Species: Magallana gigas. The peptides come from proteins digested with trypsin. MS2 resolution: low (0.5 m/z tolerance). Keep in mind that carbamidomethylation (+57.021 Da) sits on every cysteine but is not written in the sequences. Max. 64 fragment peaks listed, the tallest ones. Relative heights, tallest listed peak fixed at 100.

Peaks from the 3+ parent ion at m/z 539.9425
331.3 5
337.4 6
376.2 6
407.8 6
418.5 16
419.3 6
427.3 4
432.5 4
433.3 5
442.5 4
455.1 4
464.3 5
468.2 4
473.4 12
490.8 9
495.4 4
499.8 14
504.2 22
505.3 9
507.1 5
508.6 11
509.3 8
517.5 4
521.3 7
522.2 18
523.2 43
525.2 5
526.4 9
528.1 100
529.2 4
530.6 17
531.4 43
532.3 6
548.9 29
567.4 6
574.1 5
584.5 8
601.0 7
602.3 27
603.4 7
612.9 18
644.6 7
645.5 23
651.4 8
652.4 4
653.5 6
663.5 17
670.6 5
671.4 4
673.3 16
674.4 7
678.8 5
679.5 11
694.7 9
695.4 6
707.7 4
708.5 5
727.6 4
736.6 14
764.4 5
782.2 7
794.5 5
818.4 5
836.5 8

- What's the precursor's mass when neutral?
  Applying (m/z − 1.00728) × 3 yields 1616.806 Da.

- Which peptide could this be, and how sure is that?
    EYTGAPYYAAISALK [99%]

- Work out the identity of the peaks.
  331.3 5 y3
337.4 6 ?
376.2 6 ?
407.8 6 ?
418.5 16 ?
419.3 6 ?
427.3 4 ?
432.5 4 ?
433.3 5 ?
442.5 4 ?
455.1 4 ?
464.3 5 ?
468.2 4 ?
473.4 12 b8^2
490.8 9 ?
495.4 4 ?
499.8 14 ?
504.2 22 b5-18
505.3 9 b5-18 M+1
507.1 5 ?
508.6 11 b9^2
509.3 8 ?
517.5 4 ?
521.3 7 ?
522.2 18 b5
523.2 43 ?
525.2 5 ?
526.4 9 ?
528.1 100 ?
529.2 4 ?
530.6 17 ?
531.4 43 y5
532.3 6 y5 M+1
548.9 29 y10^2
567.4 6 ?
574.1 5 ?
584.5 8 ?
601.0 7 ?
602.3 27 y6
603.4 7 y6 M+1
612.9 18 y12^2
644.6 7 ?
645.5 23 ?
651.4 8 ?
652.4 4 ?
653.5 6 ?
663.5 17 y13^2
670.6 5 ?
671.4 4 ?
673.3 16 y7
674.4 7 y7 M+1
678.8 5 ?
679.5 11 ?
694.7 9 ?
695.4 6 ?
707.7 4 ?
708.5 5 ?
727.6 4 ?
736.6 14 b14^2 or y14-17^2
764.4 5 ?
782.2 7 b7
794.5 5 ?
818.4 5 ?
836.5 8 y8

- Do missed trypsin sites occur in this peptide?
  It has none.